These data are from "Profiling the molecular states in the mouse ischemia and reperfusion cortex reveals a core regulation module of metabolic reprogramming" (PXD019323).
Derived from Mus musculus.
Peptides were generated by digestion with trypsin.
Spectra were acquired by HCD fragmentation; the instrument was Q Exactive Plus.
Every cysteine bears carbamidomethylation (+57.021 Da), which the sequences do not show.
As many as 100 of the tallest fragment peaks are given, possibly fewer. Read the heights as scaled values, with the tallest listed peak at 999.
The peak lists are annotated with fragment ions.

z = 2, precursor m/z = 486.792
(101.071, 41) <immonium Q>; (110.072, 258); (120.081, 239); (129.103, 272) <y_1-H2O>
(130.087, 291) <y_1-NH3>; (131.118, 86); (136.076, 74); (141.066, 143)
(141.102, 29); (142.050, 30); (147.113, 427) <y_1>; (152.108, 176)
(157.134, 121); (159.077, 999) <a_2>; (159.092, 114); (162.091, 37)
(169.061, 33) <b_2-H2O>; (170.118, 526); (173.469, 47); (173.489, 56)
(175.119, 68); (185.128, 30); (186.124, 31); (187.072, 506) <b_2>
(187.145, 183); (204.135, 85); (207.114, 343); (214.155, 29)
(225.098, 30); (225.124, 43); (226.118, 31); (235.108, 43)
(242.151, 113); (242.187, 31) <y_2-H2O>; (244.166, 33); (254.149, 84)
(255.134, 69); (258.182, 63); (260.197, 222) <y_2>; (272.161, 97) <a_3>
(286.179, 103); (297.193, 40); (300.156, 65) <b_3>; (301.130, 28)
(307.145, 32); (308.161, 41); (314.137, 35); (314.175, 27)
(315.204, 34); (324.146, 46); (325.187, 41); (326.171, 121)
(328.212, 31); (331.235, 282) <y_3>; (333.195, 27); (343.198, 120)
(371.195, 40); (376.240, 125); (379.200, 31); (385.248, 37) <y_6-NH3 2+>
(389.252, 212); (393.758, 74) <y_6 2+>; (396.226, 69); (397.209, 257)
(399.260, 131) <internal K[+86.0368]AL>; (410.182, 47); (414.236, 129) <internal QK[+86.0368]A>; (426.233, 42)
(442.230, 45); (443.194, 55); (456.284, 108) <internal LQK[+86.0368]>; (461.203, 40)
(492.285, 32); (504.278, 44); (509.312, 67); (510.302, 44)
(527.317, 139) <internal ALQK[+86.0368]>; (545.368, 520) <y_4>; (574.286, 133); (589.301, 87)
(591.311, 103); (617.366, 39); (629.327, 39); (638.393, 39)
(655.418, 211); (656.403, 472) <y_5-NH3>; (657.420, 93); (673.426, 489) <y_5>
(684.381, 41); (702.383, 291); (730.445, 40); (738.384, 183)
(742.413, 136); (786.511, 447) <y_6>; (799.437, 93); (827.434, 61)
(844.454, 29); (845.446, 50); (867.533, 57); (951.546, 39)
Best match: DALQK[+86.0368]ALK
Confidence: fairly high, 90%
Modified residues: hydroxyisobutyrylation on K5 | Elemental formula: C43H77N11O14 | Calculated mass: 971.5651 Da | Share of listed intensity explained: 46% | Source protein: Delta-1-pyrroline-5-carboxylate dehydrogenase, mitochondrial (Aldh4a1, Q8CHT0) | Species: Mus musculus | Precursor neutral mass: 971.569 Da | Order not fixed by the main ion series: D1-A2